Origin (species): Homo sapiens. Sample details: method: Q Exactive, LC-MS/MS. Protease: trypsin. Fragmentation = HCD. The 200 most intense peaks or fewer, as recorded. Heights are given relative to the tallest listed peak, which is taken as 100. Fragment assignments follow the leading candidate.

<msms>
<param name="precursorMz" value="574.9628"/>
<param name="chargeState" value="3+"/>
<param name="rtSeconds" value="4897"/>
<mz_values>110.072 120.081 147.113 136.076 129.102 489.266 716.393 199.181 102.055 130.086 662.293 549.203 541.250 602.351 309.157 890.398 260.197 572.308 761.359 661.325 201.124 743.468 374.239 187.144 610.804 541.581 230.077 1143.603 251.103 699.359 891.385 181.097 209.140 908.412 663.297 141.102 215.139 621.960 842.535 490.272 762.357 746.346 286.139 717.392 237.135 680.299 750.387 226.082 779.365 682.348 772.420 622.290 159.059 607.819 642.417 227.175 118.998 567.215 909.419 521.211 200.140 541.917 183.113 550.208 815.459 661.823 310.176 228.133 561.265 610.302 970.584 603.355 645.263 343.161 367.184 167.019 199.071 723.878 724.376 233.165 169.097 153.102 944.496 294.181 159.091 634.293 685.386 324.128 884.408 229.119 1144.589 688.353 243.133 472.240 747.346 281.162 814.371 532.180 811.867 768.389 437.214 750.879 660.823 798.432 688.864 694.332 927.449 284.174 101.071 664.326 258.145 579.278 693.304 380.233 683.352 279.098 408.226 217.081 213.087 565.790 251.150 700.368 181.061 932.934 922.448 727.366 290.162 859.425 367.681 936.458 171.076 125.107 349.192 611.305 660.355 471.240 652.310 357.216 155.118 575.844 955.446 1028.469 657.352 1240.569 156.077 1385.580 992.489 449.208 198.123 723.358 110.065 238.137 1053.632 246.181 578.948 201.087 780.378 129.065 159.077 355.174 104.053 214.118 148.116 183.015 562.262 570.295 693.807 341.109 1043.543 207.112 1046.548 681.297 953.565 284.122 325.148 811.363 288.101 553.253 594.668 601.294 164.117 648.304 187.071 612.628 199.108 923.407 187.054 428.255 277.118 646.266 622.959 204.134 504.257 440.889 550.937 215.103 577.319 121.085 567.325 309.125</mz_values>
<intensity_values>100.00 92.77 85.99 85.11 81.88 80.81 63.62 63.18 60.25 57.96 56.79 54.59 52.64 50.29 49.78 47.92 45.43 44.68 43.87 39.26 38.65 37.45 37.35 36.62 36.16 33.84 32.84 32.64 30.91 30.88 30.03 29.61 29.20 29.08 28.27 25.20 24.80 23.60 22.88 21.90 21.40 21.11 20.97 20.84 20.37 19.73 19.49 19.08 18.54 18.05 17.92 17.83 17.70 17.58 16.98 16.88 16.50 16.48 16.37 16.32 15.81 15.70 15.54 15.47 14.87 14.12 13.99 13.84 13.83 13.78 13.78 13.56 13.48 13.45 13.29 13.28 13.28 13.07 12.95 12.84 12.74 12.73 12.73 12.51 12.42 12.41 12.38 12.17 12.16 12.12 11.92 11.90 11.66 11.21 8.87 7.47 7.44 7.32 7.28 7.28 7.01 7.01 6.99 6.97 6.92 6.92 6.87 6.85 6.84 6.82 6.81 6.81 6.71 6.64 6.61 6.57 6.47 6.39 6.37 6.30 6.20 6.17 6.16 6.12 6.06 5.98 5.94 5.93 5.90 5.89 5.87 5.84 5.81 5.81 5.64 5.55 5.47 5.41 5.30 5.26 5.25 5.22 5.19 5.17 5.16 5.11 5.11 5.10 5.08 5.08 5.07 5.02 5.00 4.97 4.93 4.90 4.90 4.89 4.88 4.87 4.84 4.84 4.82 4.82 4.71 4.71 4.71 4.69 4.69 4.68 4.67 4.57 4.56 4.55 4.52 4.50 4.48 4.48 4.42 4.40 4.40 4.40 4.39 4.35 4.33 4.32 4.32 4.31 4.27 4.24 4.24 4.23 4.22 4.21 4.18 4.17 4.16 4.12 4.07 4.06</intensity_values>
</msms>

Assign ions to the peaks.
y1 +K = 147.113, y2 +I = 260.197, y3 +N = 374.239, y4 +N(deam) = 489.266, y5 +L = 602.351, y6 +N = 716.393, y7 +V = 815.459, y8 +E = 944.496, b5 = 567.215, b6 +L = 680.299, b7 +V = 779.365, b8 +E = 908.412, b10^2+ +VN = 561.265, y1-H2O = 129.102, y1-NH3 = 130.086, y3-NH3 = 357.216, y4-NH3 = 472.240, y7-NH3 = 798.432, b2-H2O = 226.082, b3-H2O = 341.109, b5-H2O = 549.203, b6-H2O = 662.293, b7-H2O = 761.359, b8-H2O = 890.398, b8-NH3 = 891.385, b14-NH3^2+ = 780.378, a1 = 102.055, int DAH = 324.128, int EVN-H2O = 325.148, int EVN = 343.161, int DAHL = 437.214, imm H = 110.072, y1 isotope = 148.116, y4 isotope = 490.272, b5-H2O isotope = 550.208, y5 isotope = 603.355, b6-H2O isotope = 663.297, b6 isotope = 681.297, y6 isotope = 717.392, b7-H2O isotope = 762.357, b8 isotope = 909.419

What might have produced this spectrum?
* ENDAHLVEVNLN(deam)NIK, probability 90%
* ENDAHLVEVNLNN(deam)IK, probability 10%